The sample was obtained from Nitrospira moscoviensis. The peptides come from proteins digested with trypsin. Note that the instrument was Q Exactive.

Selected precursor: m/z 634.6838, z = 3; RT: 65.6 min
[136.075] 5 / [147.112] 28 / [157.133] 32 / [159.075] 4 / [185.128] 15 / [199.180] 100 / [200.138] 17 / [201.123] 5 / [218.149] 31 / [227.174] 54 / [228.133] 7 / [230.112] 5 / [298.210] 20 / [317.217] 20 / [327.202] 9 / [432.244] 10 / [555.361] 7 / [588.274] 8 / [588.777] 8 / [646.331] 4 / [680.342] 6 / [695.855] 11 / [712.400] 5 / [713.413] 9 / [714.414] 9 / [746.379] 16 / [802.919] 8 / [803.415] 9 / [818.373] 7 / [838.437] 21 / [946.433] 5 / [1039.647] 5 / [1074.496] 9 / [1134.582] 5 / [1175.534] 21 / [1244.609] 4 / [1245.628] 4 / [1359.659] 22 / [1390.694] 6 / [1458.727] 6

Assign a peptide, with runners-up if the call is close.
IIAITGAQGDRNFLDVAK - 0.99

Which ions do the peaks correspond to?
  147.11 y1
  157.13 internal IA-CO
  159.08 internal TG
  185.13 internal IA
  199.18 a2
  200.14 y2-H2O
  201.12 y2-NH3
  218.15 y2
  227.17 b2
  230.11 internal TGA
  298.21 b3
  317.22 y3
  432.24 y4
  695.86 y13^2+
  746.38 y14^2+
  802.92 y15^2+
  803.42 y15^2+ isotope
  838.44 y16^2+
  1134.58 y10
  1245.63 y11-NH3
  1390.69 y13